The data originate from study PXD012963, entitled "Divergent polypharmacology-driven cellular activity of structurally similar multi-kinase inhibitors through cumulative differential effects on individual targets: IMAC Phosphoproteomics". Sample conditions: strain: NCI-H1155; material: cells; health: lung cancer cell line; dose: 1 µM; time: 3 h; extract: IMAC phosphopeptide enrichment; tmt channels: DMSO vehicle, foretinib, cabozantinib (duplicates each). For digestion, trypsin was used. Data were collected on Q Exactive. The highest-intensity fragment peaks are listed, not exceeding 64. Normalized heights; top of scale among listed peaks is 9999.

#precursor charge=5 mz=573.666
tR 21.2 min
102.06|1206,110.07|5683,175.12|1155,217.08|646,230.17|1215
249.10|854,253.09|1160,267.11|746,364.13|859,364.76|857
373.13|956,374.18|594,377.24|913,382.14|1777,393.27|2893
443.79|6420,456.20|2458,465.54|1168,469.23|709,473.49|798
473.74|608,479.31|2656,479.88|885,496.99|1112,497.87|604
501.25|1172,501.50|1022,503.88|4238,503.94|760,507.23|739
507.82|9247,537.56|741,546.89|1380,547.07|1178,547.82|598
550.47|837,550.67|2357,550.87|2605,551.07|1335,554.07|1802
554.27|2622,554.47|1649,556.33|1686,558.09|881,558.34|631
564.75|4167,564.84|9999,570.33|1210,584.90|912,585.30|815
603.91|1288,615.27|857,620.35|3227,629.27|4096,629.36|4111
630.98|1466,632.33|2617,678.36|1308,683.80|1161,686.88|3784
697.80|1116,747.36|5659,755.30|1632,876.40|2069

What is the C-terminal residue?
Arginine, R.

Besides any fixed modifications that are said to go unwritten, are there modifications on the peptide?
Yes. Modification(s): a TMT 6/10/11-plex tag on the N-terminus, phosphorylation on S3 and a TMT 6/10/11-plex tag on K20.

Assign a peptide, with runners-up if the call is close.
- [+229.1629]-FAS[+79.9663]DDEHDEHDENGATGPVK[+229.1629]R, probability 99%

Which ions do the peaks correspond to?
y1 175.12; y4++ 364.76; y5++ 393.27; y6++ 443.79; y7++ 479.31; y8++ 507.82; y9++ 564.84; y10++ 629.36; y11++ 686.88; y12+++ 503.94; y14+++ 585.30; y15+++ 630.98; b1 377.24; y9-NH3++ 556.33; y10-H2O++ 620.35; y11-NH3++ 678.36; b4-H3PO4 632.33; b5-H3PO4 747.36; b6-H3PO4 876.40; b7-H3PO4++ 507.23; b8-H3PO4++ 564.75; b9-H3PO4++ 629.27; b10-H3PO4++ 697.80; precursor-H3PO4^5 554.07; internal-EH-H2O 249.10; internal-HD 253.09; internal-EH 267.11; internal-DEH-H2O 364.13; internal-DEH 382.14; immonium E 102.06; immonium H 110.07; tag ion 230.17; precursor-H3PO4^5 iso1 554.27; precursor-H3PO4^5 iso2 554.47

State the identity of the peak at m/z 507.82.
m/z 507.82 is labelled y8++, which refers to the last 8 residues (GATGPVKR), charge 2+.

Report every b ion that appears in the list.
b1.

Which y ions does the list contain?
y1, y4, y5, y6, y7, y8, y9, y10, y11, y12, y14 and y15.

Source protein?
Lupus La protein (SSB, P05455), residues 364 to 384.